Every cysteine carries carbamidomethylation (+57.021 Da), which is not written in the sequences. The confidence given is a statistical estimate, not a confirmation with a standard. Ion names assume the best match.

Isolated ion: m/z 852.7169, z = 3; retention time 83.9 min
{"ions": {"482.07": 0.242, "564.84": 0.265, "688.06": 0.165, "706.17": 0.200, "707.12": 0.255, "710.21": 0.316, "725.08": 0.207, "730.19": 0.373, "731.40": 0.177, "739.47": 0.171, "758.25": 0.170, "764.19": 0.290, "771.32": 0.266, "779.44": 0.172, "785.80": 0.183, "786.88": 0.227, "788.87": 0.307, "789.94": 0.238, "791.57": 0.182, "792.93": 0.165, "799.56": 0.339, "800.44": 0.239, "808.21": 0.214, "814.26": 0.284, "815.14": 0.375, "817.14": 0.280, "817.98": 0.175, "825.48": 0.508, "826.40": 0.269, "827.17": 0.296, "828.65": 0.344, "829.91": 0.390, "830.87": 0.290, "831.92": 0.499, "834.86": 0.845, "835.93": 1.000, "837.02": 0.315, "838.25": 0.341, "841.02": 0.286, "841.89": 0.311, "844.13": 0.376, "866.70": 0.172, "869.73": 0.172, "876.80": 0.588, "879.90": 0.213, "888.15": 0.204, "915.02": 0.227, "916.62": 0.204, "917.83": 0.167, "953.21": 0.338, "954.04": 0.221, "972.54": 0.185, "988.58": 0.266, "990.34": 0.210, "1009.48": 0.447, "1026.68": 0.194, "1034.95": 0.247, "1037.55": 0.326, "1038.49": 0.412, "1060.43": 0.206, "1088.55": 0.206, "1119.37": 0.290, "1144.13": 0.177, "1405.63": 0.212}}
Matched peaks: 482.07 y4; 710.21 y6 +EV; 1405.63 y12; 788.87 y14++ +GI; 706.17 b7; 707.12 b13++; 838.25 b15++ +FD; 988.58 b18++ +TAE; 1119.37 b20++ +VY; 771.32 b14-H2O++; 915.02 b17-H2O++
Best hit: AAFDTSLDCGINFFDTAEVYGSR
Probability correct: 90%
Modifications: only the fixed ones | Theoretical neutral mass: 2555.1275 Da | Precursor error: +0.5 ppm | Explained intensity: 16% | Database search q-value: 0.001

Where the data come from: Digestion was done with trypsin. Fragmentation method: CID. The fragment scans are low resolution (about ±0.5 m/z).